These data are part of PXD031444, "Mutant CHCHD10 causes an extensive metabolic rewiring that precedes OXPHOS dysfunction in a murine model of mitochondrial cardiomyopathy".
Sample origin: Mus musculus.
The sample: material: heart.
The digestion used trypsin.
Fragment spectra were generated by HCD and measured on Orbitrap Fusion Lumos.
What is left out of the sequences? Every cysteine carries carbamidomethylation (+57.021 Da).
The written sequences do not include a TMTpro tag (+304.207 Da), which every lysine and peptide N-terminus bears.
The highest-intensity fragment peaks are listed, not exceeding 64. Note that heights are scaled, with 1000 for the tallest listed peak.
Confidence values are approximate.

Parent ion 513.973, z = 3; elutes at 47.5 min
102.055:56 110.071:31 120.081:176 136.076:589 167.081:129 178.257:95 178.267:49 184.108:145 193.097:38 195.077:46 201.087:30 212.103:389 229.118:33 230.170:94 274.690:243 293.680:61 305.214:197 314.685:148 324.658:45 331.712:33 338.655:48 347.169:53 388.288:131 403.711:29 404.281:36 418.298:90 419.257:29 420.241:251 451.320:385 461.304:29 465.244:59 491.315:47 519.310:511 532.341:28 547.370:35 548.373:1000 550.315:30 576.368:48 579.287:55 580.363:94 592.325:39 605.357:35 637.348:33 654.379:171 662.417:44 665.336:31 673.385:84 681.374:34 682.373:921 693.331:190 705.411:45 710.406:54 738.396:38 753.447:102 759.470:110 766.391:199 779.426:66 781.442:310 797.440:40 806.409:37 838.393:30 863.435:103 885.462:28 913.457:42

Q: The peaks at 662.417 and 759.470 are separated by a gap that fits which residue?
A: Observed 97.053, residue mass 97.053, matched to proline (P).

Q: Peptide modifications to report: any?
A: No, nothing to report.

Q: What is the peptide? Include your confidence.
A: DVYVPNPK, probability 0.99

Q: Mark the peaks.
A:
548.373 y2
682.373 b3
136.076 imm. Y
519.310 b2
212.103 internal PN
451.320 y1
781.442 b4
420.241 b1
274.690 y2^2
305.214 cleaved tag
654.379 a3
184.108 internal PN-CO
759.470 y4
753.447 a4
491.315 a2
662.417 y3
331.712 y3^2

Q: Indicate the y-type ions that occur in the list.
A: y1, y2, y3 and y4.

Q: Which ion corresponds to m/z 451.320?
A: It is y1 at m/z 451.320: the last residue (K), charge 1+.